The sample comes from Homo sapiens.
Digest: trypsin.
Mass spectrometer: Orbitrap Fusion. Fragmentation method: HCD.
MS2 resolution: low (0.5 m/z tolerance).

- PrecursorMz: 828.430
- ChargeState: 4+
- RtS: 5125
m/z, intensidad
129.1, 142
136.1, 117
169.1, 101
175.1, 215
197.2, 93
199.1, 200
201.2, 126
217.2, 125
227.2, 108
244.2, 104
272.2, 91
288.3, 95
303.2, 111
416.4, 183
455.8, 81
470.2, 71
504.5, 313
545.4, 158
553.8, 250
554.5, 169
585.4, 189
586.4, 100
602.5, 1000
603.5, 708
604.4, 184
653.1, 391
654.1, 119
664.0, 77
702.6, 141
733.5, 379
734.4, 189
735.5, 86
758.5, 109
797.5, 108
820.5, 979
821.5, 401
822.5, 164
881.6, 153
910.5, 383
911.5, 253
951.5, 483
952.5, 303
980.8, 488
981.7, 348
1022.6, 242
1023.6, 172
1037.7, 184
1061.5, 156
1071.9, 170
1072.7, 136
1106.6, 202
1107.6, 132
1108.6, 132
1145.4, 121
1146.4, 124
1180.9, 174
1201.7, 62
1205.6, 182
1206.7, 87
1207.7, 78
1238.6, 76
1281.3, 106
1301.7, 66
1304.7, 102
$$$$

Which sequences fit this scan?
LLDKDPDLPVVVVANKQDLSEAMSMGELQR
Conf.: secure

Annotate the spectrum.
y1: 175.1
b2: 227.2
y2: 303.2
y3: 416.4
b8^2+: 455.8
b4: 470.2
b9^2+: 504.5
y4: 545.4
b10^2+: 553.8
b5: 585.4
y5: 602.5
b12^2+: 653.1
b13^2+: 702.6
y6: 733.5
y6 M+1: 734.4
b7: 797.5
y7: 820.5
y7 M+1: 821.5
b8: 910.5
b8 M+1: 911.5
y8: 951.5
y8 M+1: 952.5
b18^2+: 980.8
y9: 1022.6
y9 M+1: 1023.6
b20-H2O^2+: 1071.9
b10: 1106.6
b10 M+1: 1107.6
b21^2+: 1145.4
b22^2+: 1180.9
y11: 1238.6
b12: 1304.7

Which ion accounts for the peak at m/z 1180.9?
The peak at m/z 1180.9 comes from b22^2+, that is, the first 22 residues (LLDKDPDLPVVVVANKQDLSEA), charge 2+.

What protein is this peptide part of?
ADP-ribosylation factor-like protein 10 (ARL10, Q8N8L6), residues 171 to 200.